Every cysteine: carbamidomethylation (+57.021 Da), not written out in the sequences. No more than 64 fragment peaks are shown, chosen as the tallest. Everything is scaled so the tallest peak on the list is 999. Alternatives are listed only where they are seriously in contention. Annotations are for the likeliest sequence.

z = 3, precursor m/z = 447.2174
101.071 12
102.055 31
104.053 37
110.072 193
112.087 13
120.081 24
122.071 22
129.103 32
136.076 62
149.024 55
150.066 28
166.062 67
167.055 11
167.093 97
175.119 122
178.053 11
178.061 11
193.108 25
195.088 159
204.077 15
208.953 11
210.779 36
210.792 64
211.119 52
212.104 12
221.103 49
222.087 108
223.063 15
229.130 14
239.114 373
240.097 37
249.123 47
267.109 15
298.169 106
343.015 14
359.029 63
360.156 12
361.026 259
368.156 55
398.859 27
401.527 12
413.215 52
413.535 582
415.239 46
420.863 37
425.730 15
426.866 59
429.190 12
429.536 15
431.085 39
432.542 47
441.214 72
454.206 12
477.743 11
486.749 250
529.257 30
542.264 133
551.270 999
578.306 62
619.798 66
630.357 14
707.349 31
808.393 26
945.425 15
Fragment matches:
y8²⁺: 551.270
y9³⁺: 413.535
b2: 239.114
y7²⁺: 486.749
imm(H): 110.072
y8-H2O²⁺: 542.264
y1: 175.119
y4²⁺: 298.169
precursor-H2O³⁺: 441.214
y9²⁺: 619.798
imm(Y): 136.076
y4-NH3: 578.306
b3: 368.156
a2: 211.119
y6²⁺: 413.215
b2-H2O: 221.103
internal FT: 249.123
y3-NH3: 415.239
y5-NH3: 707.349
imm(E): 102.055
y6-NH3: 808.393
imm(F): 120.081
internal HE: 267.109
imm(R-NH3): 112.087
y7-H2O²⁺: 477.743
Proposed peptide: THEFTEYTRR, probability 99%
Modifications: none
Elemental formula: C58H86N18O19
Theoretical neutral mass: 1338.6317 Da
Cleavages seen: 6 of 9
Organism: Homo sapiens
Observed mass: 1338.630 Da

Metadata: Sample from Homo sapiens. Experimental condition: strain: U2OS; material: cells; method: Q Exactive HF; fraction: F2. Proteins were subjected to digestion with trypsin. Precursor fragmentation: HCD.